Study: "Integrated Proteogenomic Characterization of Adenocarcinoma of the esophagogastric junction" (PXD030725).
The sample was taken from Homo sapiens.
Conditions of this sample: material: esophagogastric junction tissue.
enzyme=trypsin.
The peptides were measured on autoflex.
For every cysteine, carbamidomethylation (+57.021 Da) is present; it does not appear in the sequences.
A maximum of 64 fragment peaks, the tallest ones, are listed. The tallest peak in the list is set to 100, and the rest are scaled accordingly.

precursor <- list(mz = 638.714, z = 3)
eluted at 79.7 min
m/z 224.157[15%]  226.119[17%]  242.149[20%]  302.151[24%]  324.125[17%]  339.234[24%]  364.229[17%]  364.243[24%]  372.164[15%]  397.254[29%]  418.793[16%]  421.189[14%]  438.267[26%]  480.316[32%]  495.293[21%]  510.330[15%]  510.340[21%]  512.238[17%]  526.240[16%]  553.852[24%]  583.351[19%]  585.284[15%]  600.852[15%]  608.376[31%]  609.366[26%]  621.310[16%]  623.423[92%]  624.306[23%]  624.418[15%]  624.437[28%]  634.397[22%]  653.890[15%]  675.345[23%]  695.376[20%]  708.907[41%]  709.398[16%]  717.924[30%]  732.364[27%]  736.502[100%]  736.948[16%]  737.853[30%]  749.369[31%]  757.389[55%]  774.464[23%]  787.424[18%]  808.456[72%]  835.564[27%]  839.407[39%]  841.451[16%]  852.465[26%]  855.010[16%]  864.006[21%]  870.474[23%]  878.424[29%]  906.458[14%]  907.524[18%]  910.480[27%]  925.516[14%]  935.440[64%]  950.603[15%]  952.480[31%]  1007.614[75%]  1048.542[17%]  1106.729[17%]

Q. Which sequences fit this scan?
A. LGPVLQAEVGDVILIHLK
Chance of being right: 99%
Could also be: none

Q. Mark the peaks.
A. y6+ = 736.502, y5+ = 623.423, y9+ = 1007.614, b8+ = 808.456, y13-H2O++ = 708.907, b5+ = 480.316, b6+ = 608.376, y13++ = 717.924, y3+ = 397.254, y7+ = 835.564, y11-H2O++ = 609.366, internal PVLQ = 438.267, y10++ = 553.852, y14++ = 774.464, y4+ = 510.340, y16-NH3++ = 864.006, internal LQ = 242.149, b9+ = 907.524, y13-NH3++ = 709.398, y8+ = 950.603, y12++ = 653.890